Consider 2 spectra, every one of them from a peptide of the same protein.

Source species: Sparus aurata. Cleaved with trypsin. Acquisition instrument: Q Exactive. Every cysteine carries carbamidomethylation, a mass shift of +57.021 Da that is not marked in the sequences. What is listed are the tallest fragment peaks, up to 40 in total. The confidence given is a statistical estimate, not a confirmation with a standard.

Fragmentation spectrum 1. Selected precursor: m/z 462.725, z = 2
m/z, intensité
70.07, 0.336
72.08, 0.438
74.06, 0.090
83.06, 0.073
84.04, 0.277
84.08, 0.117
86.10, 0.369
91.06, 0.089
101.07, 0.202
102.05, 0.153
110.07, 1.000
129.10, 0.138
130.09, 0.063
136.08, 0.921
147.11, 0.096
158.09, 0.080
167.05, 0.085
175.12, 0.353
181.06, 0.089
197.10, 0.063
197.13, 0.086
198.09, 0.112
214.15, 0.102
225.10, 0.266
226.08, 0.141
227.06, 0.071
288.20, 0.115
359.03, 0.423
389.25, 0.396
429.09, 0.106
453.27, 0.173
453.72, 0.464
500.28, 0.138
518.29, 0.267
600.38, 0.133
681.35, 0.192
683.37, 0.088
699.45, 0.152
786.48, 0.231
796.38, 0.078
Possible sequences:
- QDYETLR (99%)
Annotation:
ion	m/z
imm T	74.06
imm E-H2O	84.04
imm L/I	86.10
a1	101.07
imm E	102.05
imm Y	136.08
y1-NH3	158.09
y1	175.12
b2-H2O	226.08
b2-NH3	227.06
y2	288.20
y3	389.25
precursor-H2O^2	453.72
y4-H2O	500.28
y4	518.29
y5	681.35
y6	796.38

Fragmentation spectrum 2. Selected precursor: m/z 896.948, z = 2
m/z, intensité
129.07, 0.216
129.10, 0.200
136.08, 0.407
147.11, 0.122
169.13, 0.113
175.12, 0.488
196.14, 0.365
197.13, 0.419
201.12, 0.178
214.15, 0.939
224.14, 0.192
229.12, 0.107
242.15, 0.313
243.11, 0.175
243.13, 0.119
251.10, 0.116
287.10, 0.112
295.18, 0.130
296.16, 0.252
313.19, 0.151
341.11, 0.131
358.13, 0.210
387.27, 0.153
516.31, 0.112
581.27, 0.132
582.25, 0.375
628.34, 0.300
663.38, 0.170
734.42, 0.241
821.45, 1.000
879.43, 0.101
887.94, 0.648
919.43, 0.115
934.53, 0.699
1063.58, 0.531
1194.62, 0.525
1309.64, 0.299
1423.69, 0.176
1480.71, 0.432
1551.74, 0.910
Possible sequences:
- QIAGNDMEISAFELVR (99%)
Annotation:
ion	m/z
internal-AG	129.07
y1	175.12
internal-IS	201.12
a2	214.15
b2-H2O	224.14
b2	242.15
internal-AGN	243.11
internal-EI	243.13
internal-GND	287.10
b3-H2O	295.18
b3-NH3	296.16
b3	313.19
internal-AGND	358.13
y3	387.27
y4	516.31
b6-H2O	581.27
b6-NH3	582.25
y5	663.38
y6	734.42
y7	821.45
precursor-H2O^2	887.94
y8	934.53
y9	1063.58
y10	1194.62
y11	1309.64
y12	1423.69
y13	1480.71
y14	1551.74

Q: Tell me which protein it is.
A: calpain-2 (LOC115597148, A0A671YQ70).

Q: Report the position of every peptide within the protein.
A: QDYETLR (30-36), QIAGNDMEISAFELVR (537-552).

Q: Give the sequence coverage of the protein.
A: The covered part amounts to 23 of 705 residues (3%).